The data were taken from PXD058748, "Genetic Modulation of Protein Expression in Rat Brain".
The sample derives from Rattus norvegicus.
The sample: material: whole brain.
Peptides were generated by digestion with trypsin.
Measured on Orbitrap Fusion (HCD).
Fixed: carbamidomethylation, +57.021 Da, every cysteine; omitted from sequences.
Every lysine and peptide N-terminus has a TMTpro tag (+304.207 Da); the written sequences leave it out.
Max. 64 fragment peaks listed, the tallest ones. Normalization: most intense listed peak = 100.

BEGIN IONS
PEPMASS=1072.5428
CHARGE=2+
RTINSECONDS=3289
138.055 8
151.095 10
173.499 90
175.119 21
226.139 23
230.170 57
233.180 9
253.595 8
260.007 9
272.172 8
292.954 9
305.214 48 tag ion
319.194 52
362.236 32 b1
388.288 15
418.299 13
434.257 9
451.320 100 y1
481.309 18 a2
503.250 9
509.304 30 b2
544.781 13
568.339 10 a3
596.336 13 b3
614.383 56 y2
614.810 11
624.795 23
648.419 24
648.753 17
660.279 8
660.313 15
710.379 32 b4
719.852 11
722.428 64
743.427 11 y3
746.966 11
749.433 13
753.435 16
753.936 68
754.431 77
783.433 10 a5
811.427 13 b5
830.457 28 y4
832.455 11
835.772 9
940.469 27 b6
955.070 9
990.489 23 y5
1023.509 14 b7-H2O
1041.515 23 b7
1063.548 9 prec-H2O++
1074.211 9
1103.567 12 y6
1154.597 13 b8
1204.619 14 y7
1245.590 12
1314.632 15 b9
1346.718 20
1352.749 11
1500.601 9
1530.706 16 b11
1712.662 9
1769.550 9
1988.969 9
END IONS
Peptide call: GFSNTETLCSEYK
P(correct): 99%
Elemental formula: C81[13C]14H148N18[15N]4O31S; Intensity explained: 40%; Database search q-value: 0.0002; Order not shown by the fragments: none